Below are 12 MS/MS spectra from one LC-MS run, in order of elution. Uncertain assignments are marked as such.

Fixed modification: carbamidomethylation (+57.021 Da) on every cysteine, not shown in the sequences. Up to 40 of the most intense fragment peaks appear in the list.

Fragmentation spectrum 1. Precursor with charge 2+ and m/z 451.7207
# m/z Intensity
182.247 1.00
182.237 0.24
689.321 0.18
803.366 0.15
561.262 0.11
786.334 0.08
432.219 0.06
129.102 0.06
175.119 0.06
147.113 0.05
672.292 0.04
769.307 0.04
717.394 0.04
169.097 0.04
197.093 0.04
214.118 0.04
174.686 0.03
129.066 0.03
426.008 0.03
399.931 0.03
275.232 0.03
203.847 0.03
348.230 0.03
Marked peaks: [(175.119, "y(1)+ +R"), (432.219, "y(3)+ +NE[Methyl]"), (561.262, "y(4)+ +E"), (689.321, "y(5)+ +Q"), (803.366, "y(6)+ +N"), (214.118, "b(2)+ +VN"), (672.292, "y(5)-NH3+"), (786.334, "y(6)-NH3+"), (197.093, "b(2)-NH3+")]
Peptide: VNQENE[Methyl]R
Estimated confidence: probable
Also possible: none in contention
Modifications: methylation on E6
Calculated mass: 901.4254 Da
Matched intensity: 31%
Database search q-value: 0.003

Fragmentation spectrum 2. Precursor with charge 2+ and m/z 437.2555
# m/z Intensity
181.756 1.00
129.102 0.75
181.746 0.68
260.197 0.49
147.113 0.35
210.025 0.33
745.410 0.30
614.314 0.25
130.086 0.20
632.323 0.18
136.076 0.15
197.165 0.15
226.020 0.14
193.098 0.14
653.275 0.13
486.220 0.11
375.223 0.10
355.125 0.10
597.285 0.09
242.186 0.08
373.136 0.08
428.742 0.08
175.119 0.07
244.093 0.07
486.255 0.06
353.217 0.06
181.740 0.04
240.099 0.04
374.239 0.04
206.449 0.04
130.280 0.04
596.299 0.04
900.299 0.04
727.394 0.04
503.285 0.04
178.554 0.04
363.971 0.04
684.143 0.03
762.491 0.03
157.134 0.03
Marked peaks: [(147.113, "y(1)+ +K"), (260.197, "y(2)+ +L"), (375.223, "y(3)+ +D"), (503.285, "y(4)+ +Q"), (632.323, "y(5)+ +E"), (745.410, "y(6)+ +L"), (242.186, "b(2)+ +KL"), (614.314, "b(5)+ +EQD"), (727.394, "b(6)+ +L"), (129.102, "y(1)-H2O+"), (130.086, "y(1)-NH3+"), (486.255, "y(4)-NH3+"), (353.217, "b(3)-H2O+"), (596.299, "b(5)-H2O+"), (597.285, "b(5)-NH3+"), (428.742, "precursor-NH3++"), (355.125, "int EQD-H2O"), (373.136, "int EQD"), (486.220, "int LEQD")]
Peptide: KLEQDLK
Estimated confidence: probable
Also possible: none in contention
Modifications: none
Calculated mass: 872.4967 Da
Matched intensity: 51%

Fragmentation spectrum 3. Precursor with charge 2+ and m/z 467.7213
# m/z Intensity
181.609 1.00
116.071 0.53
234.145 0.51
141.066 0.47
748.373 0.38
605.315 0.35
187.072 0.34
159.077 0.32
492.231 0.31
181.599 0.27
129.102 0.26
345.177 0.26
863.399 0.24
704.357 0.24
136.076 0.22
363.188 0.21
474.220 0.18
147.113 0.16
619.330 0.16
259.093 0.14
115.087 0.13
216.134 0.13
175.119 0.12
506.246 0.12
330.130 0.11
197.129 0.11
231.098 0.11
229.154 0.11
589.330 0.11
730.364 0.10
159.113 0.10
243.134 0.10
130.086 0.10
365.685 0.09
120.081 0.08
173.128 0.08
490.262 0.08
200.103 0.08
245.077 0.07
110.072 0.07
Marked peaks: [(147.113, "y(1)+ +K"), (234.145, "y(2)+ +S"), (363.188, "y(3)+ +E"), (492.231, "y(4)+ +E"), (605.315, "y(5)+ +L"), (748.373, "y(6)+ +E[Methyl]"), (863.399, "y(7)+ +D"), (187.072, "b(2)+ +AD"), (330.130, "b(3)+ +E[Methyl]"), (129.102, "y(1)-H2O+"), (130.086, "y(1)-NH3+"), (216.134, "y(2)-H2O+"), (345.177, "y(3)-H2O+"), (474.220, "y(4)-H2O+"), (730.364, "y(6)-H2O+"), (365.685, "y(6)-H2O++"), (159.077, "a(2)+"), (231.098, "int DE[Methyl]-CO"), (243.134, "int LE"), (259.093, "int DE[Methyl]")]
Peptide: ADE[Methyl]LEESK
Estimated confidence: probable
Also possible: none in contention
Modifications: methylation on E3
Calculated mass: 933.4291 Da
Matched intensity: 52%
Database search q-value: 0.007

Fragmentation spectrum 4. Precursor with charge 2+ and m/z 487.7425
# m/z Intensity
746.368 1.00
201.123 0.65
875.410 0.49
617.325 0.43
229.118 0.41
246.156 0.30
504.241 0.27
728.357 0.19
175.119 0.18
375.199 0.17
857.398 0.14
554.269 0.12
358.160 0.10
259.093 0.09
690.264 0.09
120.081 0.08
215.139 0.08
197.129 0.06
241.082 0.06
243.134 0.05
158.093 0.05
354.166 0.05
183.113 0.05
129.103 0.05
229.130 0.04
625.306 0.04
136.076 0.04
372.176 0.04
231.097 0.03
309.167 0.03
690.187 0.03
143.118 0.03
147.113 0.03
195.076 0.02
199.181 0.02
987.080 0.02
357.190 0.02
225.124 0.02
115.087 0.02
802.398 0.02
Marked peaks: [(175.119, "y(1)+ +R"), (246.156, "y(2)+ +A"), (375.199, "y(3)+ +E"), (504.241, "y(4)+ +E"), (617.325, "y(5)+ +L"), (309.167, "y(5)++"), (746.368, "y(6)+ +E"), (875.410, "y(7)+ +E"), (229.118, "b(2)+ +[Dimethyl]-AE"), (358.160, "b(3)+ +E"), (158.093, "y(1)-NH3+"), (229.130, "y(2)-NH3+"), (357.190, "y(3)-H2O+"), (728.357, "y(6)-H2O+"), (857.398, "y(7)-H2O+"), (201.123, "a(2)+"), (215.139, "int EL-CO"), (225.124, "int EL-H2O"), (231.097, "int EE-CO"), (241.082, "int EE-H2O"), (243.134, "int EL"), (259.093, "int EE"), (354.166, "int EEL-H2O"), (372.176, "int EEL")]
Peptide: [Dimethyl]-AEELEEAR
Estimated confidence: probable
Also possible: none in contention
Modifications: dimethylation on the N-terminus
Calculated mass: 973.4716 Da
Matched intensity: 87%
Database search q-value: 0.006

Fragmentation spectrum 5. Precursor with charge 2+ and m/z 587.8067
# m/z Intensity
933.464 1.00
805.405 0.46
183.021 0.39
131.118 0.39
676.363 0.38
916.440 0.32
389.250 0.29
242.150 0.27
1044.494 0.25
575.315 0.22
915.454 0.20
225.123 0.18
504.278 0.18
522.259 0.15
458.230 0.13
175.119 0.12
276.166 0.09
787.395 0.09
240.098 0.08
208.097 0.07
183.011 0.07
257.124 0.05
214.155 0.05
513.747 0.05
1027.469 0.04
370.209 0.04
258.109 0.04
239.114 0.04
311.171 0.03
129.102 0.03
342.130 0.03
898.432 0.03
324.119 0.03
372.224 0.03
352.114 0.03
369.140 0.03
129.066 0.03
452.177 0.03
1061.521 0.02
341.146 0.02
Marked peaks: [(175.119, "y(1)+ +R"), (933.464, "y(8)+"), (1061.521, "y(9)+ +Q"), (242.150, "b(2)+ +LQ"), (915.454, "y(8)-H2O+"), (916.440, "y(8)-NH3+"), (1044.494, "y(9)-NH3+"), (522.259, "y(9)-H2O++"), (225.123, "b(2)-NH3+"), (311.171, "b(3)-H2O+"), (214.155, "a(2)+")]
Peptide: LQSEVSE[Methyl]VNR
Estimated confidence: likely
Also possible: LQSE[Methyl]VSEVNR - unlikely

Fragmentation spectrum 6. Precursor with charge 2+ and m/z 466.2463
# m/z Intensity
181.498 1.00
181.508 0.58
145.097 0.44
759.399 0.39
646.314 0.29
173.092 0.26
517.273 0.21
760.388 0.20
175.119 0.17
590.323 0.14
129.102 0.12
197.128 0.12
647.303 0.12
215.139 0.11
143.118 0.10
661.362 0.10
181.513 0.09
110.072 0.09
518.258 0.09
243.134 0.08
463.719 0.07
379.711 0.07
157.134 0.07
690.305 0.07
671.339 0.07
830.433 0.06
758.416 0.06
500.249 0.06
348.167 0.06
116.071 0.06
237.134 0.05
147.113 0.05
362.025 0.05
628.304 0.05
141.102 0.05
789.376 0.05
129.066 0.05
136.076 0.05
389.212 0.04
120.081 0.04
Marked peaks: [(175.119, "y(1)+ +R"), (389.212, "y(3)+ +AE[Methyl]"), (517.273, "y(4)+ +Q"), (646.314, "y(5)+ +E"), (759.399, "y(6)+ +L"), (830.433, "y(7)+ +A"), (173.092, "b(2)+ +TA"), (500.249, "y(4)-NH3+"), (628.304, "y(5)-H2O+"), (145.097, "a(2)+")]
Peptide: TALEQAE[Methyl]R
Estimated confidence: probable
Also possible: none in contention
Modifications: methylation on E7
Calculated mass: 930.4771 Da
Matched intensity: 34%
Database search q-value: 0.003

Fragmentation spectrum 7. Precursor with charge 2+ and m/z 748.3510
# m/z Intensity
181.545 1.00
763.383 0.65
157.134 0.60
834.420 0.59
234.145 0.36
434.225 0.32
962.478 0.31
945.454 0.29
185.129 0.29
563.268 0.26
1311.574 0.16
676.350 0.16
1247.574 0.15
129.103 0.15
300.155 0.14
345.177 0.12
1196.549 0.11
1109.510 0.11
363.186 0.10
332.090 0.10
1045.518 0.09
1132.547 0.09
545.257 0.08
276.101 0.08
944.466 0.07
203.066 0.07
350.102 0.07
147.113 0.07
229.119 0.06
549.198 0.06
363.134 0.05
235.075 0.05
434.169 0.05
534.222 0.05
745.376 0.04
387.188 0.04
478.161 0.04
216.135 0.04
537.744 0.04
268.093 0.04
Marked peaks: none
Peptide: no reliable match

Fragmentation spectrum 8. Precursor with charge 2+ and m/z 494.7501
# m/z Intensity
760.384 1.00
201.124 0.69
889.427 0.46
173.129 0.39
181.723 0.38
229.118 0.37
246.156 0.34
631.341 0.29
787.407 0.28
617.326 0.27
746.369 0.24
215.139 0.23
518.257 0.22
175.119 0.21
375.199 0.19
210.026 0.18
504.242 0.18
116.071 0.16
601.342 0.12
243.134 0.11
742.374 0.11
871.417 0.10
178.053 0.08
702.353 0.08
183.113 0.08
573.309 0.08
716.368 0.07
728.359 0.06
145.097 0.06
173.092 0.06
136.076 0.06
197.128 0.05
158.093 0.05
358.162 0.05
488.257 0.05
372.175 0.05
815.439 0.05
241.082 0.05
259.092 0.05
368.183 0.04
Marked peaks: [(175.119, "y(1)+ +R"), (375.199, "y(3)+ +GE[Methyl]"), (617.326, "y(5)+ +EL"), (746.369, "y(6)+ +E"), (243.134, "b(2)+ +EL"), (372.175, "b(3)+ +E"), (158.093, "y(1)-NH3+"), (728.359, "y(6)-H2O+"), (215.139, "a(2)+")]
Peptide: ELEELGE[Methyl]R
Estimated confidence: probable
Also possible: none in contention
Modifications: methylation on E7
Calculated mass: 987.4873 Da
Matched intensity: 19%
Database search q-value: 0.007

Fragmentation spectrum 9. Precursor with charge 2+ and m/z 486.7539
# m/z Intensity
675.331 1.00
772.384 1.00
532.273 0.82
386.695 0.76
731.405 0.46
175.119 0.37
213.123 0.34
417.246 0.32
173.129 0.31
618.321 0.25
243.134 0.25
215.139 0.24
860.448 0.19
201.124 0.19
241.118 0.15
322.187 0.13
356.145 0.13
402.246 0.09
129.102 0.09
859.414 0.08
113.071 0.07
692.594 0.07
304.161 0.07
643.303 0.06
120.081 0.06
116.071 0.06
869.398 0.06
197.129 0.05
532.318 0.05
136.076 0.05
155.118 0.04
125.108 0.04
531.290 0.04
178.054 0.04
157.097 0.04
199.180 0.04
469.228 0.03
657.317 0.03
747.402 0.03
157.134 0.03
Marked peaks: [(175.119, "y(1)+ +R"), (304.161, "y(2)+ +E"), (417.246, "y(3)+ +I"), (532.273, "y(4)+ +D"), (675.331, "y(5)+ +E[Methyl]"), (772.384, "y(6)+ +P"), (386.695, "y(6)++"), (859.414, "y(7)+ +S"), (201.124, "b(2)+ +LS"), (657.317, "y(5)-H2O+"), (173.129, "a(2)+"), (213.123, "int PE[Methyl]-CO"), (215.139, "int IE-CO"), (241.118, "int PE[Methyl]"), (243.134, "int IE"), (356.145, "int PE[Methyl]D"), (469.228, "int PE[Methyl]DI")]
Peptide: LSPE[Methyl]DIER
Estimated confidence: possible
Also possible: LSPEEIER - unlikely

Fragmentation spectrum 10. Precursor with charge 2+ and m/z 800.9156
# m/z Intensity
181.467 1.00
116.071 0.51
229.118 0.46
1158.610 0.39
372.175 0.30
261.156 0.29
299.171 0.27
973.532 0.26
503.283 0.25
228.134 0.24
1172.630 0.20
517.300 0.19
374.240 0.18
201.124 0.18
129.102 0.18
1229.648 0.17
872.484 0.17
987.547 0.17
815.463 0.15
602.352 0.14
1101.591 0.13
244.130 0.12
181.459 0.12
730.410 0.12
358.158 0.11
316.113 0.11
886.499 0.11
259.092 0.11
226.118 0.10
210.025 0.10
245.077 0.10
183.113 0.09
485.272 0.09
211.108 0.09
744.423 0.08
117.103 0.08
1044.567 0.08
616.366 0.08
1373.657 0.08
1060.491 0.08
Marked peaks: [(261.156, "y(2)+ +NK"), (374.240, "y(3)+ +L"), (503.283, "y(4)+ +E"), (602.352, "y(5)+ +V"), (730.410, "y(6)+ +Q"), (872.484, "y(8)+ +AA"), (973.532, "y(9)+ +T"), (1044.567, "y(10)+ +A"), (1101.591, "y(11)+ +G"), (1158.610, "y(12)+ +G"), (1229.648, "y(13)+ +A"), (229.118, "b(2)+ +LD"), (372.175, "b(3)+ +E[Methyl]"), (129.102, "y(1)-H2O+"), (244.130, "y(2)-NH3+"), (485.272, "y(4)-H2O+"), (211.108, "b(2)-H2O+"), (201.124, "a(2)+"), (228.134, "int QV"), (259.092, "int DE[Methyl]"), (299.171, "int AQV")]
Peptide: LDE[Methyl]AGGATAAQVELNK
Estimated confidence: probable
Also possible: none in contention
Modifications: methylation on E3
Calculated mass: 1599.8104 Da
Matched intensity: 55%
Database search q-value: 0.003

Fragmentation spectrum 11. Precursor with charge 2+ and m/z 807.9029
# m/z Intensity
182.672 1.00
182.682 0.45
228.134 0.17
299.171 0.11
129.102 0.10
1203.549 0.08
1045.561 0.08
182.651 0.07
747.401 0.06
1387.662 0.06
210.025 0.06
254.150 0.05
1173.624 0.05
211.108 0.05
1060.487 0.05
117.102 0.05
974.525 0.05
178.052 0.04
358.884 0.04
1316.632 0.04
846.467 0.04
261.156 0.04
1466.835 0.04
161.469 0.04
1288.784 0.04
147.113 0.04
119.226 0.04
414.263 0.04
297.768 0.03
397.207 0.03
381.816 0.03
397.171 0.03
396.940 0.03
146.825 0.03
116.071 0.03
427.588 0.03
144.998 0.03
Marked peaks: [(147.113, "y(1)+ +K"), (261.156, "y(2)+ +N"), (1060.487, "y(9)+"), (1203.549, "y(10)+ +E[Methyl]"), (1316.632, "y(11)+ +L"), (1387.662, "y(12)+ +A"), (228.134, "b(2)+ +VQ"), (299.171, "b(3)+ +A"), (129.102, "y(1)-H2O+"), (211.108, "b(2)-NH3+")]
Peptide: VQALE[Methyl]E[Methyl]ANNDLENK
Estimated confidence: unlikely
Also possible: VQALE[Methyl]EANNDLE[Methyl]NK - unlikely; VQALE[Methyl]EANND[Methyl]LENK - unlikely

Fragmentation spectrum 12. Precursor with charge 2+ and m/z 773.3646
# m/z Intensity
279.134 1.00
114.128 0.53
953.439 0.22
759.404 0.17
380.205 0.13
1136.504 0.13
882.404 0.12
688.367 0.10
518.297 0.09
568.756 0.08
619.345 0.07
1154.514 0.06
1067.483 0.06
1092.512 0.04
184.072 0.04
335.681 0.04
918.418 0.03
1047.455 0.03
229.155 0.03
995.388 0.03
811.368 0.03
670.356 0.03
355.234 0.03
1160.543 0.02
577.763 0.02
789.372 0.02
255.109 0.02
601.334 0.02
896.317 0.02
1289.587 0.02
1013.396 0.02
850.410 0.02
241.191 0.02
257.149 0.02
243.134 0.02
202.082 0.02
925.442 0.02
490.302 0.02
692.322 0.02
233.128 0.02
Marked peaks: [(789.372, "y(6)+"), (918.418, "y(7)+ +E"), (1047.455, "y(8)+ +E"), (1160.543, "y(9)+ +L"), (1289.587, "y(10)+ +E"), (257.149, "b(2)+ +IE[Methyl]"), (229.155, "a(2)+")]
Peptide: IE[Methyl]ELEEELENER
Estimated confidence: unlikely
Also possible: none in contention

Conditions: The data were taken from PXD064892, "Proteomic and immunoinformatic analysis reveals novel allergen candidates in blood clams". Lyophilized clam soft tissue; 2D gel spots excised, Coomassie stained, in-gel trypsin digested, C18 StageTip desalted; nanoLC (EASY-nLC 1000, C18) coupled to Q Exactive HF MS/MS. In-solution S-Trap digests run on Orbitrap Exploris 240. The digesting enzyme was trypsin. Instrument | Orbitrap Exploris 240.